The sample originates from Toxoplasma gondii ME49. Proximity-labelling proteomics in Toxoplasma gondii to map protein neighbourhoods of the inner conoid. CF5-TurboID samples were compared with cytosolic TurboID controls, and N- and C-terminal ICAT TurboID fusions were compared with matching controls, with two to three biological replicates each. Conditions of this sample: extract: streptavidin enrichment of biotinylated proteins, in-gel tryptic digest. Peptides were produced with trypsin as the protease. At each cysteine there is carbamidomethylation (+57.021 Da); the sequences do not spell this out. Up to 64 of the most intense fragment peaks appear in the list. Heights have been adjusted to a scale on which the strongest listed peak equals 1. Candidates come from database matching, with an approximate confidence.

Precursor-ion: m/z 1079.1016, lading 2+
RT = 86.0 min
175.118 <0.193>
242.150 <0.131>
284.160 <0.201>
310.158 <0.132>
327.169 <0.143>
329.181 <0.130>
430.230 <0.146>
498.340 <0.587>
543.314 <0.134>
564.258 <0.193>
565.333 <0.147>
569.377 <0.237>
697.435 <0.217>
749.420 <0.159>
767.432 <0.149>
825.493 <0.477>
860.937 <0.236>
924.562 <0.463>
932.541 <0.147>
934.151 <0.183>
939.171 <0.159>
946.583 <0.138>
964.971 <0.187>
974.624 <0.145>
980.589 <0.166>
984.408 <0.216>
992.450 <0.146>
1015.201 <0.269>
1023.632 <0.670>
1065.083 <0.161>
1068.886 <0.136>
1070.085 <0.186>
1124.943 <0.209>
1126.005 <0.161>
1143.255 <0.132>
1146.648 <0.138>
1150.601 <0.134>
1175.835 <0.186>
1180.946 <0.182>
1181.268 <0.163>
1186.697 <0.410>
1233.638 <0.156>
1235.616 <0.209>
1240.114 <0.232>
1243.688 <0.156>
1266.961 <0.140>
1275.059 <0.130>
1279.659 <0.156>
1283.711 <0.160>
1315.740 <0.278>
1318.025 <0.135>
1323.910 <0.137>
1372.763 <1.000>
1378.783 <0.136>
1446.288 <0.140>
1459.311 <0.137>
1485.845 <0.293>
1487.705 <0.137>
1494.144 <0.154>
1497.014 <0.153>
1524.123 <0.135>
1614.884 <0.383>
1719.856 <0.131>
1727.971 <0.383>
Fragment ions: 175.118 y1, 242.150 internal-IQ, 284.160 b3-H2O, 329.181 internal-SIQ, 430.230 b4, 498.340 y4, 543.314 b5, 569.377 y5, 697.435 y6, 767.432 b7-H2O, 825.493 y7, 924.562 y8, 1023.632 y9, 1070.085 precursor-H2O++, 1186.697 y10, 1233.638 b11, 1315.740 y11, 1372.763 y12, 1485.845 y13, 1614.884 y14, 1727.971 y15
Candidate peptides:
1) TSIQLELGEYVVQQAPLLR (confidence 0.99)
Modified residues: none
Calculated mass: 2156.1841 Da
Precursor error: +2.1 ppm
Intensity explained: 50%
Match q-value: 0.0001
Protein: fructose-bisphosphatase (TGME49_205380, A0A125YRB2)
Protein positions: 32-50
Taxon: Toxoplasma gondii
Precursor neutral mass: 2156.189 Da
Stretches of unproven order: T1-Q4, P16-L18